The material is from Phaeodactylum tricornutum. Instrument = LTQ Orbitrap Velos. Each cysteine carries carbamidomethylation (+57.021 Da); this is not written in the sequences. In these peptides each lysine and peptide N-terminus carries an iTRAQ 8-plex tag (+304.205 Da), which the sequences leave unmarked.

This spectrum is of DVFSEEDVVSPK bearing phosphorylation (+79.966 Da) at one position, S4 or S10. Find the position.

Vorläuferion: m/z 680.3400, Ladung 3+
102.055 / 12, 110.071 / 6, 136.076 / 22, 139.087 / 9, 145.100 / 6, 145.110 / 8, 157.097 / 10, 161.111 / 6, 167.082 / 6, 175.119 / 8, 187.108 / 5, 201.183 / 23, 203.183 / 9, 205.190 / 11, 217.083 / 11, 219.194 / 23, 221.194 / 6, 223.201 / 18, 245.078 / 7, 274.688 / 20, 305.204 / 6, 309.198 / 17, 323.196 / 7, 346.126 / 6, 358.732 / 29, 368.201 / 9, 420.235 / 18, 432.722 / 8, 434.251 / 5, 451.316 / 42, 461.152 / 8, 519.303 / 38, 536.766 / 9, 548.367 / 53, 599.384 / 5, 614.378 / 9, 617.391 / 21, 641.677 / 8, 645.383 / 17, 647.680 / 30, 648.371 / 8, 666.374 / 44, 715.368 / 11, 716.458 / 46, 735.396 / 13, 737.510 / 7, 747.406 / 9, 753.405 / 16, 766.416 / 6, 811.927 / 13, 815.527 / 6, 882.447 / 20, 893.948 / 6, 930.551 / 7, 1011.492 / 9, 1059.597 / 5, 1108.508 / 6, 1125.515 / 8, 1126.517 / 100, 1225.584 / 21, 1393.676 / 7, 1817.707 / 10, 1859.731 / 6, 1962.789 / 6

With the modification at S10, the peptide reads DVFSEEDVVS(ph)PK. Supporting ion data: b(5) at 882.447, b(7) at 1126.517 and b(8) at 1225.584. Fit: S10, not S4.

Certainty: confident
Peaks accounted for: b(7) = 1126.517 | y(2) = 548.367 | y(4)-H3PO4 = 716.458 | b(3) = 666.374 | y(1) = 451.316 | b(2) = 519.303 | prec-H3PO4^3 = 647.680 | y(4)-H3PO4^2 = 358.732 | b(8) = 1225.584 | y(3)-H3PO4 = 617.391 | b(5) = 882.447 | y(2)^2 = 274.688 | b(1) = 420.235 | y(3)-H3PO4^2 = 309.198 | b(4) = 753.405 | b(4)-H2O = 735.396 | immonium E = 102.055 | SE internal = 217.083 | y(3) = 715.368 | b(6) = 1011.492 | SEED internal = 461.152 | b(10)-H3PO4 = 1393.676 | y(6)-H3PO4 = 930.551 | ED internal = 245.078 | y(5)-H3PO4 = 815.527 | b(7)-H2O = 1108.508 | SEE internal = 346.126 | y(7)-H3PO4 = 1059.597